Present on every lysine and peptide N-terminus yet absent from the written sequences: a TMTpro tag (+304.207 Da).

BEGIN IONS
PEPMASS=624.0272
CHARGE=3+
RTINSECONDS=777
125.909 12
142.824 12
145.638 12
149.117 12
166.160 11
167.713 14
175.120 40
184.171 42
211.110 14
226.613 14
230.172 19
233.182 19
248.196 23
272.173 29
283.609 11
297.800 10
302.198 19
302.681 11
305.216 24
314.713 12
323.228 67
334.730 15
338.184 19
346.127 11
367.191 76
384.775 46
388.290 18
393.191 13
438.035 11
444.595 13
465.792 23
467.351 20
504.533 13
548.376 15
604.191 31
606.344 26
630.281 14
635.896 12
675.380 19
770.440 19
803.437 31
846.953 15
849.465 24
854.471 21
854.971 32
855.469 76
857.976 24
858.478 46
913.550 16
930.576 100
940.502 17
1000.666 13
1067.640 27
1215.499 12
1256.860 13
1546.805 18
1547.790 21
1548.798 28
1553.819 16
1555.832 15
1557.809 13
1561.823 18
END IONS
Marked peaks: 175.120 -> y1 +R, 272.173 -> y2 +P, 930.576 -> y5 +PEK, 465.792 -> y5^2, 1067.640 -> y6 +H, 675.380 -> b3 +QQN, 803.437 -> b4 +Q, 940.502 -> b5 +H, 913.550 -> y5-NH3, 305.216 -> cleaved tag
First choice: QQNQHPEKPR (98%)
PTMs: only the fixed ones
Calculated mass: 1869.0466 Da
Mass error: +7.0 ppm
Matched intensity: 23%
Bonds covered: 5 of 9
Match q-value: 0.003
Source protein: Pericentriolar material 1 protein (Pcm1, Q9R0L6)
Position in protein: 1082-1091
Organism: Mus musculus
Measured neutral mass: 1869.060 Da
Residues the ladder does not order: Q1-N3, P6-K8

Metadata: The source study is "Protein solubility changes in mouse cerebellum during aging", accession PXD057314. The specimen is from Mus musculus. Conditions of this sample: run type: fraction series; material: cerebellum; fraction: 64. The protease here was trypsin. Acquisition: HCD on Orbitrap Exploris 480.